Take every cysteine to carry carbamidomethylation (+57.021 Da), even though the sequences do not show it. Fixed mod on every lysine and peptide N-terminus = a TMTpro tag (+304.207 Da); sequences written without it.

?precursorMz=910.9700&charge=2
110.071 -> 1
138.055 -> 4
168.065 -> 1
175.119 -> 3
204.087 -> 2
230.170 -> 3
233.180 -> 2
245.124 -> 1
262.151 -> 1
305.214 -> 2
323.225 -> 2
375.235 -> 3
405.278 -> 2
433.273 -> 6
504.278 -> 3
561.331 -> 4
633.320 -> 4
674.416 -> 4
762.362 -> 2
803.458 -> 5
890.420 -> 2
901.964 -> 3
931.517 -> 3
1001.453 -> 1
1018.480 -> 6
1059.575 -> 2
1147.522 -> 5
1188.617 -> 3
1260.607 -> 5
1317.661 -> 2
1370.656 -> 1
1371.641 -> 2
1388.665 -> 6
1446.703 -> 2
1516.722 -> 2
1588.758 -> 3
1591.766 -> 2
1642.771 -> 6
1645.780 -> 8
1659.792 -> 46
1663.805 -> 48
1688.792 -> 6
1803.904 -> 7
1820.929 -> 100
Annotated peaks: 175.119 [y1], 245.124 [y2-NH3], 262.151 [y2], 305.214 [whole tag], 375.235 [y3], 405.278 [a1], 433.273 [b1], 504.278 [y4], 561.331 [b2], 633.320 [y5], 674.416 [b3], 762.362 [y6], 803.458 [b4], 890.420 [y7], 901.964 [prec-H2O(2+)], 931.517 [b5], 1001.453 [y8-NH3], 1018.480 [y8], 1059.575 [b6], 1147.522 [y9], 1188.617 [b7], 1260.607 [y10], 1317.661 [b8], 1370.656 [y11-H2O], 1371.641 [y11-NH3], 1388.665 [y11], 1446.703 [b9], 1820.929 [prec]
Candidate sequences: {"QQLEQQEEELSR": 0.99}
Formula: C69[13C]7H126N20[15N]2O29
Theoretical neutral mass: 1819.9237 Da
Error: +1.0 ppm
Matched intensity: 56%
Bond coverage: 11 of 11
Measured neutral mass: 1819.925 Da
Order not fixed by the main ion series: none

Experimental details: Sample source (organism): Rattus norvegicus. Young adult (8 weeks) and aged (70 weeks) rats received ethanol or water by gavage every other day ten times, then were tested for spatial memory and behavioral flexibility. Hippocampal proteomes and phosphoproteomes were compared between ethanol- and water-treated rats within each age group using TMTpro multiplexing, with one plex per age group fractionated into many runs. The sample: material: hippocampus; time: aged (70 weeks old at start); tmt mix: ethanol gavage and water gavage rats; fraction: 2. Digestion enzyme: trypsin. MS instrument: Q Exactive HF.